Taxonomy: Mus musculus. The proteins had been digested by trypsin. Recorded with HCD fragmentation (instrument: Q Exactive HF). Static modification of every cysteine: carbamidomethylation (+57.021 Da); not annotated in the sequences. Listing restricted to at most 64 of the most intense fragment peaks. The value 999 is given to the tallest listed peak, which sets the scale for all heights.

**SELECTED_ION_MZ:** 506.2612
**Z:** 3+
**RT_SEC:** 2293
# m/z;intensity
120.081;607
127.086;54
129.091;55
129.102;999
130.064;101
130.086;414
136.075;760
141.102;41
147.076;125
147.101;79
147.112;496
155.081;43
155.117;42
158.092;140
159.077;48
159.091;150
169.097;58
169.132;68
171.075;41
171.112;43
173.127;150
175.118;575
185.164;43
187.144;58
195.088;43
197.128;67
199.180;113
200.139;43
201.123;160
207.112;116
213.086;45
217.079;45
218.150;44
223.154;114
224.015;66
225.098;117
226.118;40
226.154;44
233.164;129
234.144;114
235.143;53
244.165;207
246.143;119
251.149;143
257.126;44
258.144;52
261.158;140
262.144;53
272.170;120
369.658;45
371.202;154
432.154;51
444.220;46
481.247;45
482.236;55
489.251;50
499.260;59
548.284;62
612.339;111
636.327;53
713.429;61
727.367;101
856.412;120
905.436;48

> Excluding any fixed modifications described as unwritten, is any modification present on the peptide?
The answer is no.

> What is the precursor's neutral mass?
In daltons, 1515.762, from (m/z − 1.00728) × 3.

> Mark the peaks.
147.112 is y1, 234.144 is y2, 371.202 is y3, 499.260 is y4, 612.339 is y5, 727.367 is y6, 856.412 is y7, 200.139 is b2, 548.284 is b5, 905.436 is b8, 129.102 is y1-18, 130.086 is y1-17, 481.247 is y4-18, 482.236 is y4-17, 444.220 is b4-17, 120.081 is imm(F)

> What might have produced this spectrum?
KANFSLEDIQHSK
Assignment confidence: secure

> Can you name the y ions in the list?
y1, y2, y3, y4, y5, y6 and y7.